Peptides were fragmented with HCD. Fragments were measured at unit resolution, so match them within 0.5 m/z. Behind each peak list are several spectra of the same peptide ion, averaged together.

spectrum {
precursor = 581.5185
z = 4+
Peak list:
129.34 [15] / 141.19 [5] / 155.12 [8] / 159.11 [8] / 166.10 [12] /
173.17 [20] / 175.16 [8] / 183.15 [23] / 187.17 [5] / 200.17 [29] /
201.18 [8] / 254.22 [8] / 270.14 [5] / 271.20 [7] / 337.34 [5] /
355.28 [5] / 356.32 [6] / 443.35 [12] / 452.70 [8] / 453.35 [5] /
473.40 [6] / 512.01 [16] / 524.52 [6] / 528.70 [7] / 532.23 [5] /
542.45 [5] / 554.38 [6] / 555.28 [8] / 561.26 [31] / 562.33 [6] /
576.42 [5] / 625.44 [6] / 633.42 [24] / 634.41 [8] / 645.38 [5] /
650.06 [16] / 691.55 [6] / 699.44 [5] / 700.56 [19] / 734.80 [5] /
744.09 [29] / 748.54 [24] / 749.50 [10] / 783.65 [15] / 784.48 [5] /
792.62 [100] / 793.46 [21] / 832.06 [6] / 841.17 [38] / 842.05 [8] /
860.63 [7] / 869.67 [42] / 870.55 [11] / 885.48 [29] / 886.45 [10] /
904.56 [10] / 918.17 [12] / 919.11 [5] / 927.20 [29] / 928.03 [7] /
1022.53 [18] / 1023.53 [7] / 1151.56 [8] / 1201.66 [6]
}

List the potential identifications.
AQASLDGPPSTFEHHDC[Carbamidomethyl]GAGLR (prob. 99%)

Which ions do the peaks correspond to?
y1: 175.16
y3++: 173.17
y5: 473.40
y6: 633.42
y7: 748.54
y8: 885.48
y9: 1022.53
y9++: 512.01
y10: 1151.56
y11++: 650.06
y12++: 700.56
y13++: 744.09
y14++: 792.62
y15++: 841.17
y15+++: 561.26
y16++: 869.67
y17++: 927.20
b2: 200.17
y12-H2O++: 691.55
y14-H2O++: 783.65
y15-H2O++: 832.06
y16-H2O++: 860.63
y17-H2O++: 918.17
b2-NH3: 183.15
b3-NH3: 254.22
b5-H2O: 453.35
b7-H2O: 625.44
a5 or y8++: 443.35
y6 iso1: 634.41
y7 iso1: 749.50
y8 iso1: 886.45
y9 iso1: 1023.53